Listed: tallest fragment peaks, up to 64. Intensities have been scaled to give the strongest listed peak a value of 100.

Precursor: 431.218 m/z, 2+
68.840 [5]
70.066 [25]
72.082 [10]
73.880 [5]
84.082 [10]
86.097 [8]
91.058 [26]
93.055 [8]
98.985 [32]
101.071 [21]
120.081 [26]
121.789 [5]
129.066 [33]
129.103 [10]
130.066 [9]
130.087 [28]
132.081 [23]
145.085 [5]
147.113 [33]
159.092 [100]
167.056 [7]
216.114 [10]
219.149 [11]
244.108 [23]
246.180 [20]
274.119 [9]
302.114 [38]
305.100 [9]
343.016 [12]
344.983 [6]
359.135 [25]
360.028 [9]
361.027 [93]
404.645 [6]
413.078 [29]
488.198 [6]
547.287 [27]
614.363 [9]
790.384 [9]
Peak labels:
m/z 147.11: y1
m/z 246.18: y2
m/z 547.29: y4
m/z 790.38: y6
m/z 129.07: b2
m/z 129.10: y1-H2O
m/z 130.09: y1-NH3
m/z 101.07: a2
m/z 359.14: internal GWD
m/z 72.08: V immonium
m/z 84.08: K-NH3 immonium
m/z 159.09: W immonium
Possible sequences: {"AGWDWVK": 0.98}
PTMs: none | Theoretical neutral mass: 860.4181 Da | Share of listed intensity explained: 42% | Cleavages seen: 5 of 6 | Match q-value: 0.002 | From protein: MSC1 protein (SMACR_07332, A0A8S8ZCX6) | Position in protein: 512-518 | Organism: Sordaria macrospora | Residues whose order the peaks leave open: D4-W5

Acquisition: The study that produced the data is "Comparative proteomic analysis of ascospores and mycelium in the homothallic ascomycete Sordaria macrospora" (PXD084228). The material is from Sordaria macrospora. Recorded for this sample: genotype: wild type; medium: SWG medium. The protease used was trypsin. Fragmentation by HCD; spectra measured on Q Exactive HF.